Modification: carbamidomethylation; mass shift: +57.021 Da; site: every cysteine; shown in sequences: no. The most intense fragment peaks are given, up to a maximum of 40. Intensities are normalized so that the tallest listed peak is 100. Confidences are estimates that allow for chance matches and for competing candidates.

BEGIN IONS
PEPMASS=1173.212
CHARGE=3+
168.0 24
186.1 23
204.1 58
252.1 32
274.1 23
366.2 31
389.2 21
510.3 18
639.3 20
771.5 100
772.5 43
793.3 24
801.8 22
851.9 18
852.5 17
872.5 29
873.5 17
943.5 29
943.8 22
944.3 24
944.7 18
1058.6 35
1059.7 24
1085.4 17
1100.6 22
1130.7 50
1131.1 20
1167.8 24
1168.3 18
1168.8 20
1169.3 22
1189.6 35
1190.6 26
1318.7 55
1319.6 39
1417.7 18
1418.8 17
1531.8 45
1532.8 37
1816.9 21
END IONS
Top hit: NHEEEMKEFSNQVVGQVN(+0.98)VEMDATPGIDLTR (40%); or NHEEEMKEFSNQVVGQ(+0.98)VNVEMDATPGIDLTR (35%); or NHEEEMKEFSN(+0.98)QVVGQVNVEMDATPGIDLTR (10%); or NHEEEMKEFSNQ(+0.98)VVGQVNVEMDATPGIDLTR (10%)
Marked peaks, taking the likeliest candidate:
mz,ion
389.2,y3+
771.5,y7+
872.5,y8+
943.5,y9+
1058.6,y10+
1189.6,y11+
1318.7,y12+
1417.7,y13+
1816.9,y17+
252.1,b2+
510.3,b4+
639.3,b5+
801.8,b13++
943.8,b16++
1100.6,b19++
772.5,y7+ isotope
873.5,y8+ isotope
1059.7,y10+ isotope
1190.6,y11+ isotope
1319.6,y12+ isotope
1418.8,y13+ isotope

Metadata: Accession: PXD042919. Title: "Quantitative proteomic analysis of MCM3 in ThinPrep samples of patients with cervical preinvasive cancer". Sample organism: Homo sapiens. Sample details: material: cervical cytology cells (ThinPrep liquid-based sample); method: Orbitrap Fusion, DDA. enzyme=trypsin. Low-resolution MS/MS; allow 0.5 m/z on fragment masses.